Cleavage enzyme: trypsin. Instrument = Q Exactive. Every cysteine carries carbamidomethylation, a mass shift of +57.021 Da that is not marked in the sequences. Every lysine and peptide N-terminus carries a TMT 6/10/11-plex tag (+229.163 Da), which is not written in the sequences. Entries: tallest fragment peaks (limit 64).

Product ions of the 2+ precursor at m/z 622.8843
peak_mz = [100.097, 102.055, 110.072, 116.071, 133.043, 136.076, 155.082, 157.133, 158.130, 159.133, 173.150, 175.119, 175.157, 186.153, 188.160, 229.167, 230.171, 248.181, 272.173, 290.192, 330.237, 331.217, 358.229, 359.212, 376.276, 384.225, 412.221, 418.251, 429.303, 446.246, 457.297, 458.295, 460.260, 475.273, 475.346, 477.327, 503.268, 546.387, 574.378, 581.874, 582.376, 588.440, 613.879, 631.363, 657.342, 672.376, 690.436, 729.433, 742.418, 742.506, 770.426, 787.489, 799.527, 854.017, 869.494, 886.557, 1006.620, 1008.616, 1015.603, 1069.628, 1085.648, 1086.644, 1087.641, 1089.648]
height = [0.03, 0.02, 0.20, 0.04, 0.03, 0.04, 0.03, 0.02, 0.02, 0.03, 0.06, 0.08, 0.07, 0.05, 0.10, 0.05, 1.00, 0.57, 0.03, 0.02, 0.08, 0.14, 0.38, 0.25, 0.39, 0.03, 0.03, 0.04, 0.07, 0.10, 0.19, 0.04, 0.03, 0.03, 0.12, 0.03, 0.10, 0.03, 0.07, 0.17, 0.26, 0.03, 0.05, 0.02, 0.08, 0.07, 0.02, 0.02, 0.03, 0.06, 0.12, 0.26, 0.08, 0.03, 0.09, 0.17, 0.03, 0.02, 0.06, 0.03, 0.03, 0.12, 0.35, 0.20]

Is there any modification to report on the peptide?
None.

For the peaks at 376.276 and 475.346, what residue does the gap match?
Difference 99.070, in line with valine (V) (residue mass 99.068).

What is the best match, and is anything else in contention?
ESGPGLVK
Certainty: confident, 99%
Not ruled out: none close

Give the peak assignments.
102.06 (Imm-E), 230.17 (whole tag), 331.22 (a1), 359.21 (b1), 376.28 (y1), 418.25 (a2), 446.25 (b2), 475.27 (a3), 475.35 (y2), 503.27 (b3), 613.88 (prec-H2O 2+), 657.34 (b5), 742.51 (y5), 770.43 (b6), 799.53 (y6), 869.49 (b7), 886.56 (y7)

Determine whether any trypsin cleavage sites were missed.
No site was missed.